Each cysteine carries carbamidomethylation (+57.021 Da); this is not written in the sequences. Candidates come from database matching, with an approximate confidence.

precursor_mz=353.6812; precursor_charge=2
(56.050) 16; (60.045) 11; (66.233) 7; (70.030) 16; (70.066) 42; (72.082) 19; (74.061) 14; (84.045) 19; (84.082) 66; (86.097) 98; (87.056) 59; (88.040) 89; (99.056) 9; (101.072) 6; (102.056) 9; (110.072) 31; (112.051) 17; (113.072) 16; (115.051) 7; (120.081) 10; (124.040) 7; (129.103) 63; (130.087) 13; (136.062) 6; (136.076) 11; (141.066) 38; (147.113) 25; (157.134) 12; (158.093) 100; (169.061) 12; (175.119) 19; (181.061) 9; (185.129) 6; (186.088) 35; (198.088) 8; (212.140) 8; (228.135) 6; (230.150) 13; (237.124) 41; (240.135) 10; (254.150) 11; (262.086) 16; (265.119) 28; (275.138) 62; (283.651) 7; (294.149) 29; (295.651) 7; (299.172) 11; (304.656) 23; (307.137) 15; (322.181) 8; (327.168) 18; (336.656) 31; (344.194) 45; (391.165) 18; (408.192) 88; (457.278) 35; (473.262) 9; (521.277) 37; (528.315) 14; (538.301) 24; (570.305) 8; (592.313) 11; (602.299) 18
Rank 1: NATAAMK
Estimated confidence: probable, 95%
PTMs: none
Formula: C28H51N9O10S
Calculated mass: 705.3480 Da
Mass error: -0.2 ppm
Explained intensity: 28%
Cleavages seen: 3 of 6
Protein: Runt-related transcription factor 1 (Runx1, Q03347)
Residues: 119-125
Taxon: Mus musculus
Stretches of unproven order: T3-M6
Annotation:
(56.050) 16 [n/a]; (60.045) 11 [n/a]; (66.233) 7 [n/a]; (70.030) 16 [n/a]; (70.066) 42 [n/a]; (72.082) 19 [n/a]; (74.061) 14 [imm. T]; (84.045) 19 [n/a]; (84.082) 66 [imm. K-NH3]; (86.097) 98 [n/a]; (87.056) 59 [a1]; (88.040) 89 [n/a]; (99.056) 9 [n/a]; (101.072) 6 [n/a]; (102.056) 9 [n/a]; (110.072) 31 [n/a]; (112.051) 17 [n/a]; (113.072) 16 [n/a]; (115.051) 7 [n/a]; (120.081) 10 [n/a]; (124.040) 7 [n/a]; (129.103) 63 [y1-H2O]; (130.087) 13 [y1-NH3]; (136.062) 6 [n/a]; (136.076) 11 [n/a]; (141.066) 38 [n/a]; (147.113) 25 [y1]; (157.134) 12 [n/a]; (158.093) 100 [a2]; (169.061) 12 [b2-NH3]; (175.119) 19 [n/a]; (181.061) 9 [n/a]; (185.129) 6 [n/a]; (186.088) 35 [b2]; (198.088) 8 [n/a]; (212.140) 8 [n/a]; (228.135) 6 [n/a]; (230.150) 13 [n/a]; (237.124) 41 [n/a]; (240.135) 10 [n/a]; (254.150) 11 [n/a]; (262.086) 16 [n/a]; (265.119) 28 [n/a]; (275.138) 62 [n/a]; (283.651) 7 [n/a]; (294.149) 29 [n/a]; (295.651) 7 [n/a]; (299.172) 11 [n/a]; (304.656) 23 [n/a]; (307.137) 15 [n/a]; (322.181) 8 [n/a]; (327.168) 18 [n/a]; (336.656) 31 [n/a]; (344.194) 45 [n/a]; (391.165) 18 [n/a]; (408.192) 88 [n/a]; (457.278) 35 [n/a]; (473.262) 9 [n/a]; (521.277) 37 [y5]; (528.315) 14 [n/a]; (538.301) 24 [n/a]; (570.305) 8 [n/a]; (592.313) 11 [y6]; (602.299) 18 [n/a]

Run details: Sample organism: Mus musculus. Experimental condition: material: whole brain; genotype: wild type (Grb2 fl/fl control). Enzyme: trypsin. Instrument: Q Exactive Plus; fragmentation: HCD.